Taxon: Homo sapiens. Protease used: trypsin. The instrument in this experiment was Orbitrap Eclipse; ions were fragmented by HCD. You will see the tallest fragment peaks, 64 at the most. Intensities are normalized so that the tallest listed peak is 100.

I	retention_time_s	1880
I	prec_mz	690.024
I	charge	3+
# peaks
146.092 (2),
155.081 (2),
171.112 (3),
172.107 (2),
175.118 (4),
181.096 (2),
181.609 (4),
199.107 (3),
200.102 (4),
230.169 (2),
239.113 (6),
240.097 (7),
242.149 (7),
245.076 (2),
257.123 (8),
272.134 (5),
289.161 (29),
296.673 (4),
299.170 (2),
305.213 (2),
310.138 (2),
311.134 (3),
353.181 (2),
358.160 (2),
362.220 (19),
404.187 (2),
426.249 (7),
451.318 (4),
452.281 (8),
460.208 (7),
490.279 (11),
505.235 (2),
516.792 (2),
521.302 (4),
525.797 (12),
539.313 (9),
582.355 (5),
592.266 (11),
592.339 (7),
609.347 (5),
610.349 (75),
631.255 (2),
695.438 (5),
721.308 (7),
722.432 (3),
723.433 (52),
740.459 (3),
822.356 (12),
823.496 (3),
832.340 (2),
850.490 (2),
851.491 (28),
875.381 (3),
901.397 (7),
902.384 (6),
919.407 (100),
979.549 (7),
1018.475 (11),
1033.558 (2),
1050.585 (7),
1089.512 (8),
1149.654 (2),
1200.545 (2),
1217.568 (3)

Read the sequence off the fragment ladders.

The neutral mass of the precursor (m/z 690.024, 3+) is 2067.050 Da.

y series, C-terminal residue first, counted from water plus a proton (19.018):
y1 175.118: +156.100 = R
y2 289.161: +114.043 = N
y3 404.187: +115.026 = D
y4 505.235: +101.048 = T
y5 592.266: +87.031 = S
y6 721.308: +129.042 = E
y7 822.356: +101.048 = T
y8 919.407: +97.051 = P
y9 1018.475: +99.068 = V
y10 1089.512: +71.037 = A
y11 1217.568: +128.056 = Q
Delta (MH+ - last y): 850.49 = a gap, left open

b series, read from the N-terminus, beginning at a proton (1.007):
b1 452.281: +451.274 = F with the terminal +304.21
b2 539.313: +87.032 = S
b3 610.349: +71.036 = A
b4 723.433: +113.084 = L/I
b5 851.491: +128.058 = Q
b6 979.549: +128.058 = Q
b7 1050.585: +71.036 = A
b8 1149.654: +99.069 = V

Record: peptide (+304.21)-FSALQQAVPTESTDNR, matched; mass 2067.056 Da, calculated. The mass differences alone cannot distinguish L from I.

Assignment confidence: very high, 99%
Peak identities: 171.112 -> internal-AV; 172.107 -> internal-QA-28; 175.118 -> y1; 181.096 -> internal-PT-18; 199.107 -> internal-PT; 200.102 -> internal-QA; 242.149 -> internal-LQ; 257.123 -> internal-QQ; 272.134 -> y2-17; 289.161 -> y2; 299.170 -> internal-QAV; 305.213 -> whole tag; 404.187 -> y3; 452.281 -> b1; 460.208 -> y8^2; 505.235 -> y4; 521.302 -> b2-18; 539.313 -> b2; 582.355 -> a3; 592.266 -> y5; 592.339 -> b3-18; 610.349 -> b3; 631.255 -> internal-PTESTD; 695.438 -> a4; 721.308 -> y6; 723.433 -> b4; 822.356 -> y7; 823.496 -> a5; 851.491 -> b5; 901.397 -> y8-18; 902.384 -> y8-17; 919.407 -> y8; 979.549 -> b6; 1018.475 -> y9; 1033.558 -> b7-17; 1050.585 -> b7; 1089.512 -> y10; 1149.654 -> b8; 1200.545 -> y11-17; 1217.568 -> y11